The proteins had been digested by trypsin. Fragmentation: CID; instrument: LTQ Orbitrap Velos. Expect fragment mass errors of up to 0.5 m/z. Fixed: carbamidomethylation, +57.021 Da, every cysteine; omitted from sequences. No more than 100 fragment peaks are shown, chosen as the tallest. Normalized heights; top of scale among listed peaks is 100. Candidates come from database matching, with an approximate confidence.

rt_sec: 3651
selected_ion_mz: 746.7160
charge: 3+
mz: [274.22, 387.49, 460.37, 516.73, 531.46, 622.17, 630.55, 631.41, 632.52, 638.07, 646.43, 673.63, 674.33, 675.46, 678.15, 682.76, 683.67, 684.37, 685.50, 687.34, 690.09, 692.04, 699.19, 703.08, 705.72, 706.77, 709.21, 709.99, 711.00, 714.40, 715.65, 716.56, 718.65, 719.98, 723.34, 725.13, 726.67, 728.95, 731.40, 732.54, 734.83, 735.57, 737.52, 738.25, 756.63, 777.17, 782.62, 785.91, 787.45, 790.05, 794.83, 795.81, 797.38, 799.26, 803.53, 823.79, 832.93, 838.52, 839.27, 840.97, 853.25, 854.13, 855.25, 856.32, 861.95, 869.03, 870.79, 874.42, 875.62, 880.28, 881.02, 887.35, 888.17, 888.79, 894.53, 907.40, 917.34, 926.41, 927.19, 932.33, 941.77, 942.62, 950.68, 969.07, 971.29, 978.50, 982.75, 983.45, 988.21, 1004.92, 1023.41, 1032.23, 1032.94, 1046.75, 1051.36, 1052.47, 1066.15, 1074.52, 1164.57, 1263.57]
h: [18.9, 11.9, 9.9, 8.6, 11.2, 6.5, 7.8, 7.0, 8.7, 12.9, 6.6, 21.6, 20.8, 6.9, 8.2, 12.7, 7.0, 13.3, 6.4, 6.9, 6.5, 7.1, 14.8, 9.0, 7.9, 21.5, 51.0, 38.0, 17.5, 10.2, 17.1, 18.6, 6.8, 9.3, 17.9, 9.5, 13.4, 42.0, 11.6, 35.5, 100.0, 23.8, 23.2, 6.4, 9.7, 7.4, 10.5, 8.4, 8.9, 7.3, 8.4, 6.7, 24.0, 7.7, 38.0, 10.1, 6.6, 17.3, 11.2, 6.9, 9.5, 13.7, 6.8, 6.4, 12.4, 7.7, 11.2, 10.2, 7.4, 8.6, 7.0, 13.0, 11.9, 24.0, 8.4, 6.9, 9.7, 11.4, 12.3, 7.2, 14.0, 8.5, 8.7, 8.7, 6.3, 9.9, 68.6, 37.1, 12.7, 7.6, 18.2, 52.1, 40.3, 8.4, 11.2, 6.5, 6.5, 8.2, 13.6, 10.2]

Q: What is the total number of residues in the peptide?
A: 20 residues in total.

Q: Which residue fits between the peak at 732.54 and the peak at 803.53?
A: Observed difference: 70.99. Matching residue: alanine (A). Residue mass: 71.04.

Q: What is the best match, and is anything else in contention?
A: LM(+15.99)ENGIDVYIVTAASEELVR (prob. 99%)

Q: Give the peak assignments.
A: b18^2 at 982.75, b19^2 at 1032.94, y7 at 803.53, y6 at 732.54, b6 at 674.33, y2 at 274.22, b10 at 1164.57, b16^2 at 861.95, y3 at 387.49, b11 at 1263.57, y8 at 874.42, b11^2 at 632.52, y10 at 1074.52, b6 M+1 at 675.46, b13^2 at 718.65, a6 at 646.43

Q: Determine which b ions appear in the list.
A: b6, b10, b11, b13, b16, b18 and b19.

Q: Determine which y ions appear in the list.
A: y2, y3, y6, y7, y8 and y10.